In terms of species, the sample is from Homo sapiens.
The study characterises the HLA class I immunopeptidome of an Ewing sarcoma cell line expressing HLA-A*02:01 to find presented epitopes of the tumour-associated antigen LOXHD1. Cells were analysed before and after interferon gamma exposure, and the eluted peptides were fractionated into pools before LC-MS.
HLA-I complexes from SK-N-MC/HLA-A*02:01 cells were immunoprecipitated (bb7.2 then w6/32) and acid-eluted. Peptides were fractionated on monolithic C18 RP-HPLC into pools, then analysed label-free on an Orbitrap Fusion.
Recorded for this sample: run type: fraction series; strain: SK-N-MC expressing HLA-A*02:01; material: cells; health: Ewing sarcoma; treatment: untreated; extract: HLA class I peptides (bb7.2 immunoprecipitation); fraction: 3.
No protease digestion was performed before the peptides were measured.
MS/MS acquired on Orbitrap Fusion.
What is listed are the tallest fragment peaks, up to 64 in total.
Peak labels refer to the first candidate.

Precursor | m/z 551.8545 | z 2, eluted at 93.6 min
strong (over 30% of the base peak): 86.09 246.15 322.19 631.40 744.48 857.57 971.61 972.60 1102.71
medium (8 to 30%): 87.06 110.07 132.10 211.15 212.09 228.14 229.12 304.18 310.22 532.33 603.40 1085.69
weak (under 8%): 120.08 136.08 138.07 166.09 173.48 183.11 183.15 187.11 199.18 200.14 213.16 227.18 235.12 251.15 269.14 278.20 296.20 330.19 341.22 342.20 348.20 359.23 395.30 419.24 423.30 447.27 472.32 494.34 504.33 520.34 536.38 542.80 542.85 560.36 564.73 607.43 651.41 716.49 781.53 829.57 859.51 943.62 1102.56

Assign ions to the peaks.
- y1 +I, 132.10
- y2 +N, 246.15
- y3 +L, 359.23
- y4 +I, 472.32
- y7 +PLV, 781.53
- b3 +ALH, 322.19
- b4 +P, 419.24
- b5 +L, 532.33
- b6 +V, 631.40
- b7 +I, 744.48
- b8 +L, 857.57
- b9 +N, 971.61
- y2-18, 228.14
- y2-17, 229.12
- y3-18, 341.22
- y3-17, 342.20
- b3-18, 304.18
- a5, 504.33
- a6, 603.40
- a7, 716.49
- a8, 829.57
- a9, 943.62
- parent-18^2+, 542.85
- parent, 1102.71
- internal-PL-28, 183.15
- internal-IL-28, 199.18
- internal-PL, 211.15
- internal-LV, 213.16
- internal-IL, 227.18
- internal-HP, 235.12
- internal-LH, 251.15
- internal-PLV, 310.22
- internal-LHP, 348.20
- internal-PLVI, 423.30
- internal-HPLV, 447.27
- internal-PLVIL, 536.38
- imm N, 87.06
- imm H, 110.07

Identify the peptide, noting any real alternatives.
ALHPLVILNI
Reliability: 0.99

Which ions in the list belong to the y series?
y1, y2, y3, y4 and y7.

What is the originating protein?
COP9 signalosome complex subunit 6 (COPS6, Q7L5N1), residues 42 to 51.